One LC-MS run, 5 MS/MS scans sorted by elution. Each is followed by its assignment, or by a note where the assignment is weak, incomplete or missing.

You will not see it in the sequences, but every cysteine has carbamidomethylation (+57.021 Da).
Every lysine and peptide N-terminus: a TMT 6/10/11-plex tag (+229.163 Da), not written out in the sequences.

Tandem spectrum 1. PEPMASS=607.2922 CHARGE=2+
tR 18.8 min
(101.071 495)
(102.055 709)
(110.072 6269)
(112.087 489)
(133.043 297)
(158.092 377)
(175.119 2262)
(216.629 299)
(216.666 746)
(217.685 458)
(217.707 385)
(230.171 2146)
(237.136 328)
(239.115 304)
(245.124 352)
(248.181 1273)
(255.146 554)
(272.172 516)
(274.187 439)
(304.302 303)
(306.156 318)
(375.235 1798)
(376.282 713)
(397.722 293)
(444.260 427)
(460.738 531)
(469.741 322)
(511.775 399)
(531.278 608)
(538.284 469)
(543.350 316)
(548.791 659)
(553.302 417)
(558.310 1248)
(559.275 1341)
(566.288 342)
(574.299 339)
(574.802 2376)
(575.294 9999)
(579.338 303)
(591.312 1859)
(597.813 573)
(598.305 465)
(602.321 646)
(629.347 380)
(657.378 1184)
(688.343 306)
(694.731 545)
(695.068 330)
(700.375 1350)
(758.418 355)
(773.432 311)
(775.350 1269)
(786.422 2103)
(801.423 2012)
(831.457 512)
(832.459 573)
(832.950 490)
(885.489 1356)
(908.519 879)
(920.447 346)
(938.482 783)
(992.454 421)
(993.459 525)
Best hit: M(+15.99)MN(+0.98)TDLSR (20%) / MM(+15.99)N(+0.98)TDLSR (15%) / none of these (65%)
The site of the modification is ambiguous.
Precursor neutral mass: 1212.570 Da
Fragment annotation, taking the likeliest candidate:
(101.071 495) ?
(102.055 709) ?
(110.072 6269) ?
(112.087 489) imm(R-NH3)
(133.043 297) ?
(158.092 377) y1-NH3
(175.119 2262) y1
(216.629 299) ?
(216.666 746) ?
(217.685 458) ?
(217.707 385) ?
(230.171 2146) whole tag
(237.136 328) ?
(239.115 304) ?
(245.124 352) y2-NH3
(248.181 1273) ?
(255.146 554) ?
(272.172 516) ?
(274.187 439) ?
(304.302 303) ?
(306.156 318) ?
(375.235 1798) y3
(376.282 713) ?
(397.722 293) ?
(444.260 427) ?
(460.738 531) ?
(469.741 322) ?
(511.775 399) ?
(531.278 608) ?
(538.284 469) ?
(543.350 316) ?
(548.791 659) ?
(553.302 417) ?
(558.310 1248) ?
(559.275 1341) b3-CH4SO
(566.288 342) ?
(574.299 339) ?
(574.802 2376) ?
(575.294 9999) precursor-CH4SO²⁺
(579.338 303) ?
(591.312 1859) y5
(597.813 573) ?
(598.305 465) ?
(602.321 646) ?
(629.347 380) ?
(657.378 1184) ?
(688.343 306) ?
(694.731 545) ?
(695.068 330) ?
(700.375 1350) ?
(758.418 355) ?
(773.432 311) ?
(775.350 1269) b5-CH4SO
(786.422 2103) ?
(801.423 2012) ?
(831.457 512) ?
(832.459 573) ?
(832.950 490) ?
(885.489 1356) ?
(908.519 879) ?
(920.447 346) ?
(938.482 783) ?
(992.454 421) ?
(993.459 525) ?

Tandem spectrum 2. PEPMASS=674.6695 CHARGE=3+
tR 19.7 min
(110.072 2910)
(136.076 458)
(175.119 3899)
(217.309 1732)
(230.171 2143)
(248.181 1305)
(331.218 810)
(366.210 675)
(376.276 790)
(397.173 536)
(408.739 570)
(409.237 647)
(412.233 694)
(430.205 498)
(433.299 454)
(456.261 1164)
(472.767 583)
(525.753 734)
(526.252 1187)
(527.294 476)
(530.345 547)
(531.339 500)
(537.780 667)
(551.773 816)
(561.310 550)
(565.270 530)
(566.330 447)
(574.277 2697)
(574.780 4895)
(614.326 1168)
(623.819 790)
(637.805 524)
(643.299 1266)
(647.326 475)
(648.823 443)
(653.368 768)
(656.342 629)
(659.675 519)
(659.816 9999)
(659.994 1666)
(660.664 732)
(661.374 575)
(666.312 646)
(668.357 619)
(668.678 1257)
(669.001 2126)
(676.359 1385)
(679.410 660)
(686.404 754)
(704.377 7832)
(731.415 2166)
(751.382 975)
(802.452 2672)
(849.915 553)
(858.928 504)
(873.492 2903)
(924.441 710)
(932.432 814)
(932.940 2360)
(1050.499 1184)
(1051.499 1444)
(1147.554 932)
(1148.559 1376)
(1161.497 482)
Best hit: TVQQHAGETDPVTTMR and a sodium ion in place of a proton (+21.982 Da), position not fixed by the fragments (35%) / none of these (65%)
Precursor neutral mass: 2020.987 Da
Fragment annotation:
(110.072 2910) imm(H)
(136.076 458) ?
(175.119 3899) y1
(217.309 1732) ?
(230.171 2143) whole tag
(248.181 1305) ?
(331.218 810) b1
(366.210 675) ?
(376.276 790) ?
(397.173 536) ?
(408.739 570) ?
(409.237 647) ?
(412.233 694) b5²⁺
(430.205 498) ?
(433.299 454) ?
(456.261 1164) ?
(472.767 583) ?
(525.753 734) ?
(526.252 1187) ?
(527.294 476) ?
(530.345 547) a3
(531.339 500) ?
(537.780 667) ?
(551.773 816) b8²⁺
(561.310 550) ?
(565.270 530) ?
(566.330 447) ?
(574.277 2697) ?
(574.780 4895) ?
(614.326 1168) ?
(623.819 790) ?
(637.805 524) ?
(643.299 1266) ?
(647.326 475) ?
(648.823 443) ?
(653.368 768) ?
(656.342 629) ?
(659.675 519) ?
(659.816 9999) b10²⁺
(659.994 1666) ?
(660.664 732) ?
(661.374 575) ?
(666.312 646) ?
(668.357 619) ?
(668.678 1257) ?
(669.001 2126) precursor-NH3³⁺
(676.359 1385) ?
(679.410 660) ?
(686.404 754) b4
(704.377 7832) y6
(731.415 2166) ?
(751.382 975) ?
(802.452 2672) ?
(849.915 553) b14-H2O²⁺
(858.928 504) b14²⁺
(873.492 2903) ?
(924.441 710) b15²⁺
(932.432 814) ?
(932.940 2360) ?
(1050.499 1184) ?
(1051.499 1444) ?
(1147.554 932) ?
(1148.559 1376) ?
(1161.497 482) ?

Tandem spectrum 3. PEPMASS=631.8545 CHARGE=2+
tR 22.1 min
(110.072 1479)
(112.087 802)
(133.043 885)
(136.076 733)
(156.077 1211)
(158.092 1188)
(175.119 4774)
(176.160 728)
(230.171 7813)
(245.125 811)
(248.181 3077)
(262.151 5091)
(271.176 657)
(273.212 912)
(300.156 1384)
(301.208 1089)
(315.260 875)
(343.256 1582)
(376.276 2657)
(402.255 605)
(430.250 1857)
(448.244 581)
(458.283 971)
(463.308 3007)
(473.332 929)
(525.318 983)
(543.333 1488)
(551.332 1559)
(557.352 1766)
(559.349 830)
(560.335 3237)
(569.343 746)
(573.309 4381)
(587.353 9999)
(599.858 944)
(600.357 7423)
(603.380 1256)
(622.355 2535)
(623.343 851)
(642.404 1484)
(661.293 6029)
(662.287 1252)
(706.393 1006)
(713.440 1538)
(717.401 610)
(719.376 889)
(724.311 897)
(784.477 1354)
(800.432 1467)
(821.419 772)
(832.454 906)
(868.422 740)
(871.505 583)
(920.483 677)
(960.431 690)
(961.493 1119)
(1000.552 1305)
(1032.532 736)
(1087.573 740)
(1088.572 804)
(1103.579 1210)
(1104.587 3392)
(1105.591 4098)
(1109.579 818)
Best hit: AEIVAASESR selected as M+1 (99%)
PTMs: only the fixed ones; Elemental formula: C50[13C]4H93N14[15N]O19; Explained intensity: 32%; Precursor neutral mass: 1261.694 Da (M+1 peak)
Fragment annotation:
(110.072 1479) ?
(112.087 802) imm(R-NH3)
(133.043 885) ?
(136.076 733) ?
(156.077 1211) ?
(158.092 1188) y1-NH3
(175.119 4774) y1
(176.160 728) ?
(230.171 7813) whole tag
(245.125 811) y2-NH3
(248.181 3077) ?
(262.151 5091) y2
(271.176 657) ?
(273.212 912) a1
(300.156 1384) ?
(301.208 1089) b1
(315.260 875) ?
(343.256 1582) ?
(376.276 2657) ?
(402.255 605) a2
(430.250 1857) b2
(448.244 581) ?
(458.283 971) ?
(463.308 3007) ?
(473.332 929) ?
(525.318 983) b3-H2O
(543.333 1488) b3
(551.332 1559) ?
(557.352 1766) ?
(559.349 830) ?
(560.335 3237) ?
(569.343 746) ?
(573.309 4381) ?
(587.353 9999) ?
(599.858 944) ?
(600.357 7423) ?
(603.380 1256) ?
(622.355 2535) ?
(623.343 851) ?
(642.404 1484) b4
(661.293 6029) ?
(662.287 1252) ?
(706.393 1006) ?
(713.440 1538) b5
(717.401 610) ?
(719.376 889) y7
(724.311 897) ?
(784.477 1354) b6
(800.432 1467) ?
(821.419 772) ?
(832.454 906) y8
(868.422 740) ?
(871.505 583) b7
(920.483 677) ?
(960.431 690) ?
(961.493 1119) y9
(1000.552 1305) b8
(1032.532 736) ?
(1087.573 740) b9
(1088.572 804) b9 13C
(1103.579 1210) ?
(1104.587 3392) ?
(1105.591 4098) ?
(1109.579 818) ?

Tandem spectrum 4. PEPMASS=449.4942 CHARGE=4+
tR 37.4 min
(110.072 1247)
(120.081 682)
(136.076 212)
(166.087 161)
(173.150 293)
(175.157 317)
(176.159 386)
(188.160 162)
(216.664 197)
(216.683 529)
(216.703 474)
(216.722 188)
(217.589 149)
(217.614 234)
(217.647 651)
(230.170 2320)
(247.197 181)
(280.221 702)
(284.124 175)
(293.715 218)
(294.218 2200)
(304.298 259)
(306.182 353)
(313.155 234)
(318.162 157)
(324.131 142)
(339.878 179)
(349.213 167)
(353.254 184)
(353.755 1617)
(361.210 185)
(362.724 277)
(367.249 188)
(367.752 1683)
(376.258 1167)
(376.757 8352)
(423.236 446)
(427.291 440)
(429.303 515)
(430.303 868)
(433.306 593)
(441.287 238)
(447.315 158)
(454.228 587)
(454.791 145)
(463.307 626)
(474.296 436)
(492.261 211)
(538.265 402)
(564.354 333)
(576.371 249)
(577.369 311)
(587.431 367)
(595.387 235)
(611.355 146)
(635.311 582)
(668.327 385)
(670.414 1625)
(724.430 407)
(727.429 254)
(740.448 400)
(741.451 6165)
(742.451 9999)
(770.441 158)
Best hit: MIHLLAHDPDFTR (80%) / none of these (20%)
Precursor neutral mass: 1793.948 Da
Fragment annotation:
(110.072 1247) imm(H)
(120.081 682) imm(F)
(136.076 212) ?
(166.087 161) ?
(173.150 293) ?
(175.157 317) ?
(176.159 386) ?
(188.160 162) ?
(216.664 197) ?
(216.683 529) ?
(216.703 474) ?
(216.722 188) ?
(217.589 149) ?
(217.614 234) ?
(217.647 651) ?
(230.170 2320) whole tag
(247.197 181) ?
(280.221 702) ?
(284.124 175) ?
(293.715 218) ?
(294.218 2200) ?
(304.298 259) ?
(306.182 353) b3²⁺
(313.155 234) ?
(318.162 157) y5²⁺
(324.131 142) ?
(339.878 179) ?
(349.213 167) b7³⁺
(353.254 184) ?
(353.755 1617) ?
(361.210 185) b1
(362.724 277) b4²⁺
(367.249 188) ?
(367.752 1683) ?
(376.258 1167) ?
(376.757 8352) ?
(423.236 446) y3
(427.291 440) ?
(429.303 515) ?
(430.303 868) ?
(433.306 593) ?
(441.287 238) ?
(447.315 158) ?
(454.228 587) ?
(454.791 145) b6²⁺
(463.307 626) ?
(474.296 436) b2
(492.261 211) ?
(538.265 402) y4
(564.354 333) ?
(576.371 249) ?
(577.369 311) ?
(587.431 367) ?
(595.387 235) ?
(611.355 146) b3
(635.311 582) y5
(668.327 385) ?
(670.414 1625) ?
(724.430 407) b4
(727.429 254) ?
(740.448 400) ?
(741.451 6165) ?
(742.451 9999) ?
(770.441 158) ?

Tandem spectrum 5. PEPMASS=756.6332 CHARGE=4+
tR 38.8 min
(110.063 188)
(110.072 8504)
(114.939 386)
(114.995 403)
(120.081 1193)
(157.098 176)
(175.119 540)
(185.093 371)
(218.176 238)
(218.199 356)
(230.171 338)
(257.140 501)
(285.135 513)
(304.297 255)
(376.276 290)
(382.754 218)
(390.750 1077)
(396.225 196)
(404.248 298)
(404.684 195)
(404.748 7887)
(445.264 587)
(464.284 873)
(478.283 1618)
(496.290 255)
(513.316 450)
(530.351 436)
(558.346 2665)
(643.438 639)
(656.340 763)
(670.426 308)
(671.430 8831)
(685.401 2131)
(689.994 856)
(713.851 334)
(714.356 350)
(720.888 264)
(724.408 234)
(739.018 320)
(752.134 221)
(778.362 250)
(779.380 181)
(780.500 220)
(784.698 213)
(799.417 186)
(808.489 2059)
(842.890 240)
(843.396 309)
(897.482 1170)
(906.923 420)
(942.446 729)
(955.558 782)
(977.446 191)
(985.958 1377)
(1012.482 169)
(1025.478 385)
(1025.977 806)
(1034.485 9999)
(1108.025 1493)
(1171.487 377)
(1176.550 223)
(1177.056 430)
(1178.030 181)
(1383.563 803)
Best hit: TNLLHFPSAQEEDREEPDATPQLR selected as M+1 (99%)
PTMs: only the fixed ones; Elemental formula: C127[13C]4H205N36[15N]O45; Explained intensity: 89%; Precursor neutral mass: 3022.504 Da (M+1 peak)
Fragment annotation:
(110.063 188) ?
(110.072 8504) imm(H)
(114.939 386) ?
(114.995 403) ?
(120.081 1193) imm(F)
(157.098 176) int. PS-CO
(175.119 540) y1
(185.093 371) int. PS
(218.176 238) ?
(218.199 356) ?
(230.171 338) whole tag
(257.140 501) int. HF-CO
(285.135 513) int. HF
(304.297 255) ?
(376.276 290) ?
(382.754 218) ?
(390.750 1077) ?
(396.225 196) ?
(404.248 298) ?
(404.684 195) ?
(404.748 7887) b5²⁺
(445.264 587) b2
(464.284 873) ?
(478.283 1618) b6²⁺
(496.290 255) y4-NH3
(513.316 450) y4
(530.351 436) a3
(558.346 2665) b3
(643.438 639) a4
(656.340 763) y11²⁺
(670.426 308) ?
(671.430 8831) b4
(685.401 2131) y6
(689.994 856) y18³⁺
(713.851 334) y12²⁺
(714.356 350) y12²⁺ 13C
(720.888 264) ?
(724.408 234) ?
(739.018 320) y19³⁺
(752.134 221) precursor-NH3⁴⁺
(778.362 250) ?
(779.380 181) ?
(780.500 220) a5
(784.698 213) y20³⁺
(799.417 186) ?
(808.489 2059) b5
(842.890 240) y14²⁺
(843.396 309) y14²⁺ 13C
(897.482 1170) y8
(906.923 420) y15²⁺
(942.446 729) y16²⁺
(955.558 782) b6
(977.446 191) y17-NH3²⁺
(985.958 1377) y17²⁺
(1012.482 169) ?
(1025.478 385) y18-H2O²⁺
(1025.977 806) y18-NH3²⁺
(1034.485 9999) y18²⁺
(1108.025 1493) y19²⁺
(1171.487 377) ?
(1176.550 223) y20²⁺
(1177.056 430) y20²⁺ 13C
(1178.030 181) ?
(1383.563 803) ?

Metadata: Taxon: Rattus norvegicus. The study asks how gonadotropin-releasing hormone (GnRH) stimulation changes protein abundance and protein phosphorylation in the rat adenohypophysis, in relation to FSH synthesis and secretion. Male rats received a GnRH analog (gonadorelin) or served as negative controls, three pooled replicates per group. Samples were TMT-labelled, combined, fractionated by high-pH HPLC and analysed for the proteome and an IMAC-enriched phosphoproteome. Adenohypophysis lysed in 8 M urea, reduced, alkylated, trypsin digested, TMT labelled, high-pH reverse-phase fractionated, IMAC phosphopeptide enrichment; EASY-nLC 1200 nanoLC coupled to Q Exactive HF-X, DDA, MaxQuant. The digestion used trypsin. The peptide ions were fragmented by HCD.